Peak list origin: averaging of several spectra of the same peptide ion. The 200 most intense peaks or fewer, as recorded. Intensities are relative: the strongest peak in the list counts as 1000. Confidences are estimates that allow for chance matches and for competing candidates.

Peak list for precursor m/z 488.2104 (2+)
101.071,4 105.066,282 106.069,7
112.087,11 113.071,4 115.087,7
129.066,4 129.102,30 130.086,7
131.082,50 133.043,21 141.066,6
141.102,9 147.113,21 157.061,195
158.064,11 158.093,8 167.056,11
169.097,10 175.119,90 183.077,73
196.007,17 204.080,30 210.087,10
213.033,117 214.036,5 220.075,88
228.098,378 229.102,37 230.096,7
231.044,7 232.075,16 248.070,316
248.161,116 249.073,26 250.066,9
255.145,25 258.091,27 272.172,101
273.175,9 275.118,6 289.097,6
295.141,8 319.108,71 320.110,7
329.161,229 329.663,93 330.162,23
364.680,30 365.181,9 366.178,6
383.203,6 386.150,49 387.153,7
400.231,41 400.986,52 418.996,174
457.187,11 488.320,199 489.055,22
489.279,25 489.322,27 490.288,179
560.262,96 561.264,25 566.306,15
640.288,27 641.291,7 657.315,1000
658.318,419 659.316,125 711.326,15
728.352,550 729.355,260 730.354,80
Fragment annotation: 175.119 y1 +R, 272.172 y2 +P, 400.231 y3 +Q, 560.262 y4 +C(+57.02), 657.315 y5 +P, 329.161 y5^2+, 728.352 y6 +A, 364.680 y6^2+, 248.070 b2 +SC(+57.02), 319.108 b3 +A, 158.093 y1-17, 255.145 y2-17, 383.203 y3-17, 640.288 y5-17, 711.326 y6-17, 220.075 a2, 141.102 AP-28 internal, 169.097 AP internal, 204.080 C(+57.02)A-28 internal, 230.096 PC(+57.02)-28 internal, 232.075 C(+57.02)A internal, 258.091 PC(+57.02) internal, 289.097 C(+57.02)Q internal, 386.150 PC(+57.02)Q internal, 457.187 APC(+57.02)Q internal, 101.071 imm(Q), 112.087 imm(R-17), 133.043 imm(C(cam)), 249.073 b2 isotope, 273.175 y2 isotope, 320.110 b3 isotope, 329.663 y5^2+ isotope, 330.162 y5^2+ 2nd isotope, 365.181 y6^2+ isotope, 387.153 PC(+57.02)Q internal isotope, 561.264 y4 isotope, 641.291 y5-17 isotope, 658.318 y5 isotope, 659.316 y5 2nd isotope, 729.355 y6 isotope, 730.354 y6 2nd isotope
Proposed sequence: SC(+57.02)APC(+57.02)QPR
Confidence in the match: confident
Order not fixed by the main ion series: S1-C2

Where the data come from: Sample organism: Homo sapiens. Note that fragmentation was by HCD.